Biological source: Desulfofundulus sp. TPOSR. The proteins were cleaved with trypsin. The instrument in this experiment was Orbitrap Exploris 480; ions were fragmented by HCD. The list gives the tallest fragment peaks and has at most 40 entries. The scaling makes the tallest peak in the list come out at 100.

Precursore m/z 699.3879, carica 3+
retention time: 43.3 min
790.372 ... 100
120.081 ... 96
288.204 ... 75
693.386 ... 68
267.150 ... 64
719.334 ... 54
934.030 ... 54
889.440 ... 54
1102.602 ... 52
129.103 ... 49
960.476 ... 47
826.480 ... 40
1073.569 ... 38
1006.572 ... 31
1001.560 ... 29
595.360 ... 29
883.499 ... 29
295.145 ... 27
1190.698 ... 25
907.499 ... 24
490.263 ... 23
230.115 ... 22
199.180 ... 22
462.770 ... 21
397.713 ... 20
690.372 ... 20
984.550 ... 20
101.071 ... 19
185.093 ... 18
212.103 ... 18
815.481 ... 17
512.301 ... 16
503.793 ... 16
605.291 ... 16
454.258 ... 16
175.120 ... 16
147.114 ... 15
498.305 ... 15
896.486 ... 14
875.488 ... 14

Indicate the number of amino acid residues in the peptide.
19 amino acid residues.

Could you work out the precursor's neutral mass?
It comes to 2095.142 Da, via (m/z − 1.00728) × 3.

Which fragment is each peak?
y1 = 175.12, y2 = 288.20, y4 = 490.26, y5 = 605.29, y6 = 719.33, y7 = 790.37, y8 = 889.44, y9 = 960.48, y10 = 1073.57, y15 2+ = 826.48, y16 2+ = 883.50, y17 2+ = 934.03, y18 2+ = 984.55, b2 = 230.12, b8 2+ = 462.77, b9 2+ = 512.30, b2-H2O = 212.10, b7-NH3 2+ = 397.71, b8-NH3 = 907.50, b8-NH3 2+ = 454.26, b9-NH3 = 1006.57, b9-NH3 2+ = 503.79, b11-NH3 = 1190.70, b11-H2O 2+ = 595.36, a1 = 101.07, precursor-H2O 3+ = 693.39

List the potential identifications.
QTTNPIRLVLAVANDSDIR (confidence 99%)

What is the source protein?
ATP phosphoribosyltransferase (hisG, A0A1M6IHE6, Desulfofundulus thermosubterraneus), residues 90 to 108.

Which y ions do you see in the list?
y1, y2, y4, y5, y6, y7, y8, y9, y10, y15, y16, y17 and y18.